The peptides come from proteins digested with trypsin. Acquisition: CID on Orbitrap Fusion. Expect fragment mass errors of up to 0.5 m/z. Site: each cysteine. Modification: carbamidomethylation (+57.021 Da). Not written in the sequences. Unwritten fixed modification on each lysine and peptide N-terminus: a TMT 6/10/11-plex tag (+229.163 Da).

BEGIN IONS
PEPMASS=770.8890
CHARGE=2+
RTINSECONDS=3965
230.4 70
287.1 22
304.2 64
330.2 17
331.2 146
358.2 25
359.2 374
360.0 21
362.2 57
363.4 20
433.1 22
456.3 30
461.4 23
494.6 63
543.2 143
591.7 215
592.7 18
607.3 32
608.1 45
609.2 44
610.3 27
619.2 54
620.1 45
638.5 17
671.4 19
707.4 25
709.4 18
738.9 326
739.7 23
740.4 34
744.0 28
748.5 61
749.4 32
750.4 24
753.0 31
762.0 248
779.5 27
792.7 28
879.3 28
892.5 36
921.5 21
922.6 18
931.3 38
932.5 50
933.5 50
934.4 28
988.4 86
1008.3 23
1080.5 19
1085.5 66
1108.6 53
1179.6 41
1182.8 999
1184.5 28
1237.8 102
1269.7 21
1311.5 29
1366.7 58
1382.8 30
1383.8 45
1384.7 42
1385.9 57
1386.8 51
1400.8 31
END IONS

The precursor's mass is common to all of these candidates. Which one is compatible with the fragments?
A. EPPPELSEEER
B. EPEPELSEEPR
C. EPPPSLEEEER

EPPPELSEEER, labeled A.

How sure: confident, 99%
Matched peaks: 287.1 y2-NH3; 304.2 y2; 331.2 a1; 359.2 b1; 433.1 y3; 456.3 b2; 543.2 y9²⁺; 591.7 y10²⁺; 762.0 p-H2O²⁺; 779.5 b5; 892.5 b6; 988.4 y8; 1085.5 y9; 1108.6 b8; 1182.8 y10; 1237.8 b9; 1366.7 b10